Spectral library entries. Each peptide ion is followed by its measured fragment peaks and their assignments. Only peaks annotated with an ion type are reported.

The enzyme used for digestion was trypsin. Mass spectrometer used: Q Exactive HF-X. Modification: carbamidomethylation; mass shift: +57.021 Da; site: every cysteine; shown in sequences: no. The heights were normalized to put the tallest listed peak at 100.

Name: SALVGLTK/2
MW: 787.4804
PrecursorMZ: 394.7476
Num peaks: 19
129.102 27 y1-H2O
130.085 13 y1-NH3
131.081 100 a2
147.112 23 y1
157.133 9 internal-AL-CO
159.076 40 b2
185.127 7 internal-AL
185.164 41 internal-LV-CO
213.159 13 internal-LV
230.149 10 y2-H2O
248.159 45 y2
270.179 16 internal-LVG
272.159 19 b3
353.216 8 b4-H2O
361.244 8 y3
371.229 5 b4
418.264 55 y4
517.331 47 y5
630.415 54 y6
How sure: 99%